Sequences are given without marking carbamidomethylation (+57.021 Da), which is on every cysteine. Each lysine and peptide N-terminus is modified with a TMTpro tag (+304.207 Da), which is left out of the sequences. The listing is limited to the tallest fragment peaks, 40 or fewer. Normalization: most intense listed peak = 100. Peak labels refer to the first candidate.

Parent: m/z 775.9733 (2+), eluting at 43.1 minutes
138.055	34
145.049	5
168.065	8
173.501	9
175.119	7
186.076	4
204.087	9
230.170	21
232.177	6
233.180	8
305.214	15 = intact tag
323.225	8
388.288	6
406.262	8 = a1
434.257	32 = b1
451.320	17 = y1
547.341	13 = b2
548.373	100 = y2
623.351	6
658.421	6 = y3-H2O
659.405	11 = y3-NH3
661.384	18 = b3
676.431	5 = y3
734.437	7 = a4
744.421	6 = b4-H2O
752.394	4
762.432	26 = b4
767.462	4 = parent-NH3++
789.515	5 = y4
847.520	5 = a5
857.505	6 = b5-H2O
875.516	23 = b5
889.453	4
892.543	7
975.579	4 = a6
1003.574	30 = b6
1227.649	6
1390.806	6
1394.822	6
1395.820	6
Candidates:
- ELNTLQPK (confidence 99%)
Modifications: only the fixed ones | Monoisotopic mass: 1549.9325 Da | Precursor error: -0.3 ppm | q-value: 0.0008 | Protein match: Cytoplasmic dynein 2 heavy chain 1 (Dync2h1, Q9JJ79) | Position in protein: 3794-3801 | Order not shown by the fragments: none

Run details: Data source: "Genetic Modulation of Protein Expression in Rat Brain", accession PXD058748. The analysed material came from Rattus norvegicus. The sample: material: whole brain. Digestion was done with trypsin. Spectra were recorded on Orbitrap Fusion using HCD fragmentation.